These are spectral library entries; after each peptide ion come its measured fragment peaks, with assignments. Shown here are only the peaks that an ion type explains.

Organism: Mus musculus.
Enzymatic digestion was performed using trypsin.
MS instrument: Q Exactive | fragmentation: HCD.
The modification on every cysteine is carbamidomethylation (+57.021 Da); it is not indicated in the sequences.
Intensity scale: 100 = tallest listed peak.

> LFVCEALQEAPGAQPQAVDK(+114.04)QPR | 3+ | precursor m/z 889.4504
```
198.124 4 (internal QP-CO)
226.118 24 (internal QP)
233.165 27 (a2)
242.149 4 (internal LQ)
243.147 4 (b2-H2O)
261.159 34 (b2)
272.170 21 (y2)
290.081 4 (internal CE)
297.154 7 (internal AQP)
313.187 4 (internal ALQ)
329.143 5 (internal QEA)
354.177 51 (internal QPQ)
360.227 7 (b3)
361.117 14 (internal CEA)
371.194 4 (internal LQE)
389.149 6 (internal VCE)
396.224 4 (internal PQAV)
400.230 5 (y3)
425.217 4 (internal AQPQ)
460.186 5 (internal VCEA)
576.809 37 (y9(2+))
631.835 5 (y10-H2O(2+))
632.330 6 (y10-NH3(2+))
642.368 14 (y4)
720.335 12 (b6)
753.392 59 (y13(2+))
753.894 67 (y13(2+)+i)
757.397 24 (y5)
788.919 13 (y14(2+))
833.420 5 (b7)
856.460 16 (y6)
927.506 23 (y7)
961.471 7 (b8)
1152.611 99 (y9)
1153.614 100 (y9+i)
1280.671 7 (y10)
```
Assignment confidence: 99%

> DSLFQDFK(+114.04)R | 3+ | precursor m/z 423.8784
```
88.040 19 (a1)
101.071 9 (Q immonium)
120.081 100 (F immonium)
173.128 15 (internal SL-CO)
175.071 49 (a2)
175.119 21 (y1)
185.055 4 (b2-H2O)
201.123 4 (internal SL)
203.066 22 (b2)
233.164 23 (internal LF-CO)
248.139 7 (internal FQ-CO)
261.159 7 (internal LF)
276.134 16 (internal FQ)
298.140 15 (b3-H2O)
316.149 5 (b3)
391.160 5 (internal FQD)
395.203 17 (y5-H2O(2+))
395.697 13 (y5-NH3(2+))
417.256 12 (y2)
477.742 11 (y6(2+))
564.324 19 (y3)
662.326 3 (y4-NH3)
679.351 50 (y4)
789.396 3 (y5-H2O)
790.387 10 (y5-NH3)
807.409 28 (y5)
954.474 8 (y6)
```
Assignment confidence: 99%

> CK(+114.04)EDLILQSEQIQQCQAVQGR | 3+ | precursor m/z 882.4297
```
217.082 9 (internal SE)
232.140 58 (y2)
242.150 26 (internal LQ)
257.123 3 (internal QQ)
327.130 6 (internal QSE-H2O)
343.171 7 (y3-NH3)
345.139 23 (internal QSE)
360.199 81 (y3)
370.207 6 (internal QIQ)
403.175 9 (b2)
417.156 4 (internal QQC)
458.225 8 (internal LQSE)
459.268 38 (y4)
473.199 7 (internal QSEQ)
493.753 6 (b7(2+))
530.305 37 (y5)
532.218 7 (b3)
557.780 7 (b8(2+))
647.243 7 (b4)
656.820 3 (b10-H2O(2+))
658.368 29 (y6)
742.320 6 (b5-H2O)
760.328 30 (b5)
801.362 3 (y7-NH3)
818.394 64 (y7)
845.421 7 (a6)
855.403 6 (b6-H2O)
873.413 76 (b6)
929.420 13 (y8-NH3)
946.451 58 (y8)
968.483 3 (b7-H2O)
969.474 3 (b7-NH3)
986.497 35 (b7)
1057.486 22 (y9-NH3)
1074.511 100 (y9)
1114.556 22 (b8)
1170.568 3 (y10-NH3)
1187.592 31 (y10)
1201.578 4 (b9)
1298.626 7 (y11-NH3)
1315.653 20 (y11)
1330.642 12 (b10)
1444.695 8 (y12)
1531.723 15 (y13)
1571.761 8 (b12)
```
Assignment confidence: 99%

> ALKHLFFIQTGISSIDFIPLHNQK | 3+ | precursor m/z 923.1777
```
230.113 3 (internal QT)
233.165 4 (internal LF-CO)
251.150 5 (internal HL)
261.161 4 (internal LF)
348.202 3 (internal PLH)
368.708 11 (y6(2+))
389.215 12 (y3)
432.270 10 (b4-H2O)
509.253 3 (y4-NH3)
526.273 18 (y4)
563.365 11 (b5)
619.857 5 (b11-H2O(2+))
628.858 11 (b11(2+))
629.363 12 (b11(2+)+i)
685.396 5 (b12(2+))
710.438 6 (b6)
719.386 12 (y6-NH3)
736.409 100 (y6)
763.932 4 (b14-NH3(2+))
849.491 15 (y7)
857.494 4 (b7)
970.584 12 (b8)
996.555 13 (y8)
1098.639 4 (b9)
1111.582 26 (y9)
1311.702 13 (y11)
1398.730 14 (y12)
1399.733 21 (y12+i)
```
Assignment confidence: 99%